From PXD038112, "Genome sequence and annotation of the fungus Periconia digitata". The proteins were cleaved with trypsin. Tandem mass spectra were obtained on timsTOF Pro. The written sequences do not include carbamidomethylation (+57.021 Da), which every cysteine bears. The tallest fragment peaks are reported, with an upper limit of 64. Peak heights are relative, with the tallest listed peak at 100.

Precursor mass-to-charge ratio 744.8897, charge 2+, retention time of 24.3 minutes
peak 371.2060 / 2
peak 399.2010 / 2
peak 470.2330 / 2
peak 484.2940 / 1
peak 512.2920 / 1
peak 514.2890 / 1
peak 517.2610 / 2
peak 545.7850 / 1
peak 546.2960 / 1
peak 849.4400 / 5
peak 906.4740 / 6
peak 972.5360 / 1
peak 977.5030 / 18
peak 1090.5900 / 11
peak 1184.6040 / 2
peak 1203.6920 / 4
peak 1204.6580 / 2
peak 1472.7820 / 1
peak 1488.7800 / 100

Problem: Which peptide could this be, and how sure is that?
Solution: GPMLIAGGFKPDSAK, 99%

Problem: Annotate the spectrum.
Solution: 1488.7800 is precursor, 977.5030 is y10, 1090.5900 is y11, 906.4740 is y9, 849.4400 is y8, 1203.6920 is y12, 399.2010 is b4, 1184.6040 is b12, 517.2610 is y5, 484.2940 is a5, 972.5360 is b10, 512.2920 is b5

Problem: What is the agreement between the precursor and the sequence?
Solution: Error -10.6 ppm vs. calculated m/z 744.8976.

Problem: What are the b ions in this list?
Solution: b4, b5, b10 and b12.

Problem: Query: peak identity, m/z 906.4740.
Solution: m/z 906.4740 corresponds to y9, i.e. the last 9 residues (GGFKPDSAK), charge 1+.

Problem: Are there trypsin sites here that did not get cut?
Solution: None were missed.